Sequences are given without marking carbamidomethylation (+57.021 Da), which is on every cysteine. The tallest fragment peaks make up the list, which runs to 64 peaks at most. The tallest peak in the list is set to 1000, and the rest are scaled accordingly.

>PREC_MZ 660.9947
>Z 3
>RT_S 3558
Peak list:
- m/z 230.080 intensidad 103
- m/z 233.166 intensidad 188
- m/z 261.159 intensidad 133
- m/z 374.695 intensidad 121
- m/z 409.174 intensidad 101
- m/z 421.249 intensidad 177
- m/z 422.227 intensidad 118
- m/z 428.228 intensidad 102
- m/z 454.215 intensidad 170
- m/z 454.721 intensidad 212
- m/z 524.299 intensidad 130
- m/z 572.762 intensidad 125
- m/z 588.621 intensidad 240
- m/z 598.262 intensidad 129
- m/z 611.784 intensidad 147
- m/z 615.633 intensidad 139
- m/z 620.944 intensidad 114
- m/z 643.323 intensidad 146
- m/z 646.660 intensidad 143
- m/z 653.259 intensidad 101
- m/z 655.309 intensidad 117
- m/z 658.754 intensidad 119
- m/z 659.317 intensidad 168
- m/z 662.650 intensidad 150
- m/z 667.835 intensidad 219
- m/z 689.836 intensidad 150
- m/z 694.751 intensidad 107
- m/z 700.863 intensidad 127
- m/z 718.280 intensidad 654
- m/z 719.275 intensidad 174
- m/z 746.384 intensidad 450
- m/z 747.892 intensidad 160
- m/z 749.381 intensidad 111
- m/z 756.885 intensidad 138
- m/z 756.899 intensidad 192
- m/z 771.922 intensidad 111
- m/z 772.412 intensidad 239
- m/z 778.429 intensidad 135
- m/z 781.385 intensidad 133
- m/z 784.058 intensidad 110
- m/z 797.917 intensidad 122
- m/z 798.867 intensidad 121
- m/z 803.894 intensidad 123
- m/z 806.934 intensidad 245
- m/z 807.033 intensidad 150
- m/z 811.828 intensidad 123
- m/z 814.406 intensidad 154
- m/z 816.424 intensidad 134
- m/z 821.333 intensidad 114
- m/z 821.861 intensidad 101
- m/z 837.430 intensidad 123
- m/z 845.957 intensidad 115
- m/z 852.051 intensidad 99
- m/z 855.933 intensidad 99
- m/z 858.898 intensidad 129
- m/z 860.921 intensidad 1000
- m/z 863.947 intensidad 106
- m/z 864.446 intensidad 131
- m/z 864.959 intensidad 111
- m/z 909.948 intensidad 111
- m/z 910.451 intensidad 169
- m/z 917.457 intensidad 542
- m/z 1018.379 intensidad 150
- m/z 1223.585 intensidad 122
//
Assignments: 454.22 -> y7²⁺, 611.78 -> y10²⁺ +PFA, 689.84 -> y11²⁺ +R, 746.38 -> y12²⁺ +L, 803.89 -> y13²⁺ +D, 860.92 -> y14²⁺ +N, 917.46 -> y15²⁺ +L, 261.16 -> b2 +FL, 233.17 -> a2
Putative peptide: FLNDLRPFAPNEQEYK
Confidence: probable, 90%
Elemental formula: C91H133N23O27 | Monoisotopic mass: 1979.9741 Da | Mass error: -6.0 ppm | Cleavages seen: 7 of 15 | Neutral mass: 1979.962 Da | Order taken from the database: P7-A9, P10-K16

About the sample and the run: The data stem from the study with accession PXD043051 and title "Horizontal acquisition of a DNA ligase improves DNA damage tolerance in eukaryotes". Source organism: Adineta vaga. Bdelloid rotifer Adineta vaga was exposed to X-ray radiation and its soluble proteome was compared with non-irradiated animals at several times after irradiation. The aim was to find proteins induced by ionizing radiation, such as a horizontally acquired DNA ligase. Recorded for this sample: material: whole animal soluble protein extract. Protease for the digest: trypsin. Which instrument? timsTOF Pro.